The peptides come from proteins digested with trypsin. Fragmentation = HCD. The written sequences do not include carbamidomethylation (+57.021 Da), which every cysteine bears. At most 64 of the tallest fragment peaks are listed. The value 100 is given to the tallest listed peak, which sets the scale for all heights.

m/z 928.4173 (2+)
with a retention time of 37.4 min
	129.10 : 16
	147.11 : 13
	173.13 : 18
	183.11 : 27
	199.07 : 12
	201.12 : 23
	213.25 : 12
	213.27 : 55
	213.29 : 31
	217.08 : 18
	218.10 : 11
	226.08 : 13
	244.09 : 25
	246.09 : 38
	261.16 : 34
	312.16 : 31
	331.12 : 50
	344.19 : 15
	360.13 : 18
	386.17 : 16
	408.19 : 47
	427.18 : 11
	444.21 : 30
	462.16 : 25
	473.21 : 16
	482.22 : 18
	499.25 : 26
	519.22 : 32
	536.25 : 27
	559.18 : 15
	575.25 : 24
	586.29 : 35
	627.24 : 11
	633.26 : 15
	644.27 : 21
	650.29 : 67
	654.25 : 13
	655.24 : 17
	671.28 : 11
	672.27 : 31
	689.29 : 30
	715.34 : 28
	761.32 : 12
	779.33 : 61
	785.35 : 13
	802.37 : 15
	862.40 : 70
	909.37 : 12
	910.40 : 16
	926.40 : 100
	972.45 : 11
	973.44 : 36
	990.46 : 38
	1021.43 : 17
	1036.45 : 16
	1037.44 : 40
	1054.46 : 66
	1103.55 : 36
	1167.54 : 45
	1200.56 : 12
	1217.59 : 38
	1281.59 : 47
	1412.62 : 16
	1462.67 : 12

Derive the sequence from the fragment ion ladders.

Precursor at m/z 928.4173 and 2+, hence neutral mass 1854.820 Da.

Start at 19.018 (water plus a proton) and follow the y series from the C-terminus:
y1 147.11: +128.09 = K
y2 261.16: +114.05 = N
y3 408.19: +147.03 = M(+15.99)
y4 536.25: +128.06 = Q
y5 650.29: +114.04 = N
y6 779.33: +129.04 = E
y7 926.40: +147.07 = F
y8 1054.46: +128.06 = Q
y9 1167.54: +113.08 = L/I
y10 1281.59: +114.05 = N
y11 1412.62: +131.03 = M
End of the y ladder to MH+: 443.21 = a stretch that the mass alone does not identify

b series, N-terminal end first, starting from the mass of a proton (1.007):
b2 201.12: +200.11 = maybe L/I + S, or T + V; order not shown
b4 444.21: +243.09 = maybe D + Q, or E + N, or G + W; order not shown
b5 575.25: +131.04 = M
b6 689.29: +114.04 = N
b7 802.37: +113.08 = L/I

These steps get as far as (200.11 Da)(243.09 Da)MNLQFENQM(ox)NK, leaving the gaps open. Mass does not tell L from I, so L stands for either.

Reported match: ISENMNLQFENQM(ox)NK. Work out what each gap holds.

200.11: IS, 200.116 by calculation
243.09: EN, 243.086 by calculation
Calculated mass 1854.824 Da; observed 1854.820 Da.

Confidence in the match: very strong, 99%
Matched peaks:
| m/z | ion |
|---|---|
| 147.11 | y1 |
| 261.16 | y2 |
| 408.19 | y3 |
| 536.25 | y4 |
| 650.29 | y5 |
| 779.33 | y6 |
| 926.40 | y7 |
| 1054.46 | y8 |
| 1167.54 | y9 |
| 1281.59 | y10 |
| 1412.62 | y11 |
| 201.12 | b2 |
| 444.21 | b4 |
| 575.25 | b5 |
| 689.29 | b6 |
| 802.37 | b7 |
| 129.10 | y1-H2O |
| 344.19 | y3-CH4SO |
| 519.22 | y4-NH3 |
| 586.29 | y5-CH4SO |
| 633.26 | y5-NH3 |
| 715.34 | y6-CH4SO |
| 761.32 | y6-H2O |
| 862.40 | y7-CH4SO |
| 909.37 | y7-NH3 |
| 990.46 | y8-CH4SO |
| 1036.45 | y8-H2O |
| 1037.44 | y8-NH3 |
| 1103.55 | y9-CH4SO |
| 1217.59 | y10-CH4SO |
| 1462.67 | y12-CH4SO |
| 183.11 | b2-H2O |
| 312.16 | b3-H2O |
| 427.18 | b4-NH3 |
| 671.28 | b6-H2O |
| 672.27 | b6-NH3 |
| 785.35 | b7-NH3 |
| 173.13 | a2 |
| 199.07 | int SE-H2O |
| 217.08 | int SE |
| 218.10 | int NM-CO |
| 226.08 | int EN-H2O |
| 244.09 | int EN |
| 246.09 | int NM |
| 331.12 | int SEN |
| 360.13 | int NMN |
| 462.16 | int SENM |
| 473.21 | int NMNL |